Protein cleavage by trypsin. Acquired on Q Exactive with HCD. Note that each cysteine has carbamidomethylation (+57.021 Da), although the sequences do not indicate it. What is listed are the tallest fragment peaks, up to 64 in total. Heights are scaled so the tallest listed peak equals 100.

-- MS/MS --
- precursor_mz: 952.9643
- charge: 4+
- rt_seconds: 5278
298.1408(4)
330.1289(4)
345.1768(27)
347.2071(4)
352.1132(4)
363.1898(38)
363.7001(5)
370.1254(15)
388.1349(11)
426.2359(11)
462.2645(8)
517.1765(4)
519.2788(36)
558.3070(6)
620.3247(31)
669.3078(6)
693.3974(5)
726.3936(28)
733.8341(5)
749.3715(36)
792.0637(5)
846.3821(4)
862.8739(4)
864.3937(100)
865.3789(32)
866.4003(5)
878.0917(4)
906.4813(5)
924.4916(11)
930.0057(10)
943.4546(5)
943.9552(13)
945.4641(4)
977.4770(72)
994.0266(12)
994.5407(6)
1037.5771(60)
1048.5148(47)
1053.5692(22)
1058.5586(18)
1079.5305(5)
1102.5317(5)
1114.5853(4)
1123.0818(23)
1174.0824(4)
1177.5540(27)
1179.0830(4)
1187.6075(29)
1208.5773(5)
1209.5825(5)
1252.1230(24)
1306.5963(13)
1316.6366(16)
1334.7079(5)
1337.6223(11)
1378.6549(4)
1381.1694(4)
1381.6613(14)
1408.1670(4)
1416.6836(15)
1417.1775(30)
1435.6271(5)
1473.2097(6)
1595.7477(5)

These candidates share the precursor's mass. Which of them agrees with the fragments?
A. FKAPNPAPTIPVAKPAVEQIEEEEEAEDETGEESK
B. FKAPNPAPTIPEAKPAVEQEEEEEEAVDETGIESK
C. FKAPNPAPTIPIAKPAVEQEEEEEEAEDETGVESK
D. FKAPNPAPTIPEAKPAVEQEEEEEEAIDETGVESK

The answer is D. b and y ions matched: 7 for A, 24 for B, 13 for C and 30 for D.

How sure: confident, 99%
Fragment annotation:
864.3937: y8+
977.4770: y9+
1037.5771: b10+
1048.5148: y10+
363.1898: y3+
749.3715: y7+
519.2788: y5+
620.3247: y6+
1417.1775: b26++ isotope
1187.6075: b22++
726.3936: b7+
345.1768: y3-H2O+
1177.5540: y11+
1252.1230: b23++
1123.0818: b21++
1058.5586: b20++
1316.6366: b24++
370.1254: EEE-H2O internal
1416.6836: b26++
1306.5963: y12+
994.0266: b19++
388.1349: EEE internal
426.2359: PEAK internal
924.4916: b9+
930.0057: b18++
462.2645: y4+
1473.2097: b27++
558.3070: b5+
906.4813: b9-H2O+
792.0637: b22+++
1334.7079: b13+
1435.6271: y13+
363.7001: b7++
846.3821: y8-H2O+
878.0917: b24+++
347.2071: b3+
1179.0830: b22-NH3++
1381.1694: b25++
517.1765: EEEE internal
1408.1670: b26-NH3++
330.1289: EEA internal
298.1408: PEA internal